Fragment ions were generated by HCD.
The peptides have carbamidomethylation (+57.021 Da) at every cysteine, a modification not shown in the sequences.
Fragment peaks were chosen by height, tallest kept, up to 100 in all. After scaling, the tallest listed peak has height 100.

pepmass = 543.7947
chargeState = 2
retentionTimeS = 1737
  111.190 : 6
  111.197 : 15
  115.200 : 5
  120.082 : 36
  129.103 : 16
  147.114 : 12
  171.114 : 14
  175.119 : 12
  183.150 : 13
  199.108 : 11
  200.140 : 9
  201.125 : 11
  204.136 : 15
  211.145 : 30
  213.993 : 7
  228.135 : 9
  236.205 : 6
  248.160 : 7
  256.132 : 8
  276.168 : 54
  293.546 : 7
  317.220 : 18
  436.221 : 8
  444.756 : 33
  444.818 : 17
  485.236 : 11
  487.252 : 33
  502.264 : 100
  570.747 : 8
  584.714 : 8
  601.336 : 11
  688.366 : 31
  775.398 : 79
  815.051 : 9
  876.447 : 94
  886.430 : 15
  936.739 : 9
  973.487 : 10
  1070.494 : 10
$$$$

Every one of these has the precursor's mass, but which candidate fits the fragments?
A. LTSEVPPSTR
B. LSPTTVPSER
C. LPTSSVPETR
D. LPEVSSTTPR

LPTSSVPETR (C).

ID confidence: very strong
Matched peaks:
y4: 502.264
y8: 876.447
y7: 775.398
y2: 276.168
y9 2+: 487.252
y6: 688.366
b2: 211.145
PT-CO internal: 171.114
a2: 183.150
y1: 175.119
y4-NH3: 485.236
PT internal: 199.108
y5: 601.336